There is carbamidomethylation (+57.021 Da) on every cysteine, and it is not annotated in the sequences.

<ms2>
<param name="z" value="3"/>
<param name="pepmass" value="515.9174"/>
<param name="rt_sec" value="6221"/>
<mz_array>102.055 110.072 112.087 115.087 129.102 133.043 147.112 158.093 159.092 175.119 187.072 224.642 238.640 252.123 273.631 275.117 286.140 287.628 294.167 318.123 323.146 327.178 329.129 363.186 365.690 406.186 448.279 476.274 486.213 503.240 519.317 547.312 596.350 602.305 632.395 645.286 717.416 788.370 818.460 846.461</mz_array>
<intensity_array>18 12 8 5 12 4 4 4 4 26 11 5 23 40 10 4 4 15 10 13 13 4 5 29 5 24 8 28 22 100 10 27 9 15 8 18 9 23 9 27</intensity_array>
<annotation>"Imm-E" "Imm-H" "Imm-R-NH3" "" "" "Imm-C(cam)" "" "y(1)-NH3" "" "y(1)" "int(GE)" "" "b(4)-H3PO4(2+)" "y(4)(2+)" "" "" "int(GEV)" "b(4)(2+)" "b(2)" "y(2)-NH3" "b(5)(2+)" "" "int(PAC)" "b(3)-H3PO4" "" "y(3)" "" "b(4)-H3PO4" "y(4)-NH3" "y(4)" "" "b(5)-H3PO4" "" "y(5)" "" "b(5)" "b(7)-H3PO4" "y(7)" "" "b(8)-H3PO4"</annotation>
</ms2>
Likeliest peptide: RHS(ph)IAIGEVPACR (0.99)
Modifications: phosphorylation on S3
Elemental formula: C61H105N22O21PS
Theoretical neutral mass: 1544.7283 Da
Bond coverage: 8 of 12
Source protein: DEP domain-containing protein 1B (DEPDC1B, Q8WUY9)
Residues: 158-170
Organism: Homo sapiens
Order not fixed by the main ion series: R1-H2, S3-I4, G7-E8, A11-C12

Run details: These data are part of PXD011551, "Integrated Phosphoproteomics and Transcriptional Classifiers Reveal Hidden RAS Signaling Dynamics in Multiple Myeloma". The biological source of the sample is Homo sapiens. Experimental condition: health: multiple myeloma; strain: MM.1S; extract: phosphopeptide enrichment (Fe3+-IMAC). Proteolysis was carried out with trypsin. For these measurements the instrument was Q Exactive Plus and fragmentation was done by HCD.